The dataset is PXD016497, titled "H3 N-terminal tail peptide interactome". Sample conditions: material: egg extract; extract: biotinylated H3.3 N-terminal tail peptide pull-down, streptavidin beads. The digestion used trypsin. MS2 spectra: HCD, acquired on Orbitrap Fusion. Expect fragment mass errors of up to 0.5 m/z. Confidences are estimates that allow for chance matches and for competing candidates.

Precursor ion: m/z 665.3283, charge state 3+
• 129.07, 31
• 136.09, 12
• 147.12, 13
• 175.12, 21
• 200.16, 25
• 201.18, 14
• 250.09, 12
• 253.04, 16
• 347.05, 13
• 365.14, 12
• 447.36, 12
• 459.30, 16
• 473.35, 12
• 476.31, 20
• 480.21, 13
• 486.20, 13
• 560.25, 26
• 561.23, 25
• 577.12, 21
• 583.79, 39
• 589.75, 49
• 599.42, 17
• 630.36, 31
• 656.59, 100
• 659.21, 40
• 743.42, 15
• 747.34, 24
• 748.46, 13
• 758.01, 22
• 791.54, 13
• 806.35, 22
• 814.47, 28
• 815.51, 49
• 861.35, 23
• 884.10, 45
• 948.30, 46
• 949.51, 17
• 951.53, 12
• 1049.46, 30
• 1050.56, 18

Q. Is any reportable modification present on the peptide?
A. Modifications to report: none.

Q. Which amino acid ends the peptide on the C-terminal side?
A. R, that is, arginine.

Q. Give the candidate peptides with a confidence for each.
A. NLHDALSGHTSNSVSEAVR (confidence 99%)

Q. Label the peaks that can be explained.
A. y1 = 175.12, a2 = 200.16, b3-H2O = 347.05, b3 = 365.14, b9^2+ = 473.35, b4 = 480.21, y5 = 561.23, y17^3+ = 589.75, y7 = 747.34, y7 iso1 = 748.46, y15^2+ = 758.01, y16-H2O^2+ = 806.35, y16^2+ = 815.51, y8 = 861.35, y17^2+ = 884.10, y9 = 948.30, y10 = 1049.46, y10 iso1 = 1050.56

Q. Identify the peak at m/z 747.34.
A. m/z 747.34 is labelled y7, which refers to the last 7 residues (SVSEAVR), charge 1+.

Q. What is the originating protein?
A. Elongator complex protein 3 (elp3, Q5HZM6), residues 190 to 208.

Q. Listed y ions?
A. y1, y5, y7, y8, y9, y10, y15, y16 and y17.